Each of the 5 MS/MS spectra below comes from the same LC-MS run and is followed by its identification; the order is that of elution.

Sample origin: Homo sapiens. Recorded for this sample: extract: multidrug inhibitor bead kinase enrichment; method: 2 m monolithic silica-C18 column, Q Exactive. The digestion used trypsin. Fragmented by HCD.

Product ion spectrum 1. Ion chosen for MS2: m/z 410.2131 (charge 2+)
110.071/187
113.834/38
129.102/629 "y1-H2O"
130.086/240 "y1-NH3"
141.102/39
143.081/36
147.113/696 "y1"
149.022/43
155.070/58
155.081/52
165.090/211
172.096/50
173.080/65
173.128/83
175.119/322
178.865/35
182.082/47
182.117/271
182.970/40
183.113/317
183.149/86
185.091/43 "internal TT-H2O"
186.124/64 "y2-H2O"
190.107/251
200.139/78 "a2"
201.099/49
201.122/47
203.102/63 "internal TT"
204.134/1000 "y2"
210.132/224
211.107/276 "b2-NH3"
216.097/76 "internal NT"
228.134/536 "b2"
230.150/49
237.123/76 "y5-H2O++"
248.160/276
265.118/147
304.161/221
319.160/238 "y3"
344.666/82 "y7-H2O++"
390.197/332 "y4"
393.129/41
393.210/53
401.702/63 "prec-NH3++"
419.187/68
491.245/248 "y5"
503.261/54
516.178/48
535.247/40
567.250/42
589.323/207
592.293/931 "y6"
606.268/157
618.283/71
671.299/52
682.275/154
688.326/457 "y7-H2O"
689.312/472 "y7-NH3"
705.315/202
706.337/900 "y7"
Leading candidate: INTTADGK
ID confidence: near certain
Alternatives: none
Calculated mass: 818.4134 Da
Matched intensity: 63%
Bond coverage: 7 of 7
Protein: Tyrosine-protein kinase ABL2 (ABL2, P42684)
Order taken from the database: none

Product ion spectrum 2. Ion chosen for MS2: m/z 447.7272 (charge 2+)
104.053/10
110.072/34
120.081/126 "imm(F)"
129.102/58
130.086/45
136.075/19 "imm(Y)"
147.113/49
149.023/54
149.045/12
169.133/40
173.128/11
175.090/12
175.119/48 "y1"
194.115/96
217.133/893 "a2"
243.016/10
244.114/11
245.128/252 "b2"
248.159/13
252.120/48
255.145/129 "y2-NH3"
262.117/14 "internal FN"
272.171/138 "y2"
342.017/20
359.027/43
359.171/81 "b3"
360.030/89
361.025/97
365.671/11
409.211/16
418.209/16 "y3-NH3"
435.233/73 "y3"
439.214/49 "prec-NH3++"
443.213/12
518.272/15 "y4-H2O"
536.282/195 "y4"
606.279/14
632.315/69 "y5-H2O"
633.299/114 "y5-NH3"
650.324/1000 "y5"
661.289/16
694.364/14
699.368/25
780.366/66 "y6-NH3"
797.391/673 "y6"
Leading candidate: PFNTYPR
ID confidence: near certain
Alternatives: none
Calculated mass: 893.4396 Da
Matched intensity: 82%
Bond coverage: 6 of 6
Protein: Serine/threonine-protein kinase PAK 4 (PAK4, O96013)
Order taken from the database: none

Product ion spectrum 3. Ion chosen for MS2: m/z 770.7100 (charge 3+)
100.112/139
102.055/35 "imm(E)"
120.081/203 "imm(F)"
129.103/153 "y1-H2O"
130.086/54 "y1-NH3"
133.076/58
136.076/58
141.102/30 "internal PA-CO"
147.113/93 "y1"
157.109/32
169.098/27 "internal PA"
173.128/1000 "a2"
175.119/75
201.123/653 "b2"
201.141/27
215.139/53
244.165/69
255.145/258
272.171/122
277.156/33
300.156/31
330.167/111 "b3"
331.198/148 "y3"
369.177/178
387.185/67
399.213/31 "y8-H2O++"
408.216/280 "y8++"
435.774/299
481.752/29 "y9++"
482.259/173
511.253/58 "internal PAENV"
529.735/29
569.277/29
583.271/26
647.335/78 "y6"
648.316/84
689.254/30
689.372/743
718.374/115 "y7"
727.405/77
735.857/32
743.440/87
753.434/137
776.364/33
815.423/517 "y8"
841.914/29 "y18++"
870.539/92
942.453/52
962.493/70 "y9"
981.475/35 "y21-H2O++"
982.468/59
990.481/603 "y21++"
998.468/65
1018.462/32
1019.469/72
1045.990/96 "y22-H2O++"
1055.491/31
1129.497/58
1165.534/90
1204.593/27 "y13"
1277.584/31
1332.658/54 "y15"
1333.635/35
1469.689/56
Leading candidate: SLEPAENVHGAGGGAFPASQTPSK at M+1
ID confidence: very likely
Alternatives: none
Calculated mass: 2308.1084 Da
Matched intensity: 55%
Bond coverage: 11 of 23
Protein: Proto-oncogene tyrosine-protein kinase Src (SRC, P12931)
Order taken from the database: S1-L2, P4-E6, N7-H9, G10-A11, G12-A15, S19-T21, P22-S23

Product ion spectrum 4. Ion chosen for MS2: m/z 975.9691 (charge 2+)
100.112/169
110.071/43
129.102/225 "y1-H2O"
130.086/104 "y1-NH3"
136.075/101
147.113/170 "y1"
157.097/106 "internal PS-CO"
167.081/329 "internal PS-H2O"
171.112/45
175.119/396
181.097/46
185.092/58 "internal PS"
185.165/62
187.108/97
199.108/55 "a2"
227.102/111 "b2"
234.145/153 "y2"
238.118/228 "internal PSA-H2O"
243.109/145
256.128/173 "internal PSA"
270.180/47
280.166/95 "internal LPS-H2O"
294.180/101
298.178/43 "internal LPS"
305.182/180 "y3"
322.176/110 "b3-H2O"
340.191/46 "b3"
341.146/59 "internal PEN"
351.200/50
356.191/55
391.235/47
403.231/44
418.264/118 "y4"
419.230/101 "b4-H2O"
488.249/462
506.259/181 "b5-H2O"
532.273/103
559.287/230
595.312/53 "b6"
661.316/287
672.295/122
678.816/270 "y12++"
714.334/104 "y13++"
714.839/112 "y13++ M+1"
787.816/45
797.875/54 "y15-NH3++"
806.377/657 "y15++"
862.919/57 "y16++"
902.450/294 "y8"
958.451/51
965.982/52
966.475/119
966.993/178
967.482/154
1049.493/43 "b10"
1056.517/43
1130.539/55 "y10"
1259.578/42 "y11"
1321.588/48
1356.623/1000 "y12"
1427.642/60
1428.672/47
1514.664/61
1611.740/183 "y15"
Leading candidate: Q[+0.9840]PLPSAPENNPEEELASK
ID confidence: near certain
Alternatives: none
Calculated mass: 1949.9218 Da
Matched intensity: 61%
Bond coverage: 11 of 17
Protein: Aurora kinase A (AURKA, O14965)
Order taken from the database: Q1-P2, P4-S5, P11-E14

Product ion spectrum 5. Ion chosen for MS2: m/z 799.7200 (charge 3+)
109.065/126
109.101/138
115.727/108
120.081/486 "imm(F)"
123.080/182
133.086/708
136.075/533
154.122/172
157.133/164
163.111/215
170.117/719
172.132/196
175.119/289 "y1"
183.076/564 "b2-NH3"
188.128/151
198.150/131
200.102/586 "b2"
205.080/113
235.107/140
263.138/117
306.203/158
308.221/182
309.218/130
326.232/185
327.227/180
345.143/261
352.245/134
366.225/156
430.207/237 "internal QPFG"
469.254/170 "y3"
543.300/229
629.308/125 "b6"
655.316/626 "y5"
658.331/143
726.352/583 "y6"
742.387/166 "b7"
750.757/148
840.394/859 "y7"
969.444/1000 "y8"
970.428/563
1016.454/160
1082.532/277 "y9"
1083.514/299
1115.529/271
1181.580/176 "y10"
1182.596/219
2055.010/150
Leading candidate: AQPFGQLTDEQVIENAGEFFR at M+1
ID confidence: very likely
Alternatives: none
Calculated mass: 2395.1444 Da
Matched intensity: 45%
Bond coverage: 11 of 20
Protein: Epithelial discoidin domain-containing receptor 1 (DDR1, Q08345)
Order taken from the database: A1-Q2, P3-Q6, T8-Q11, G17-E18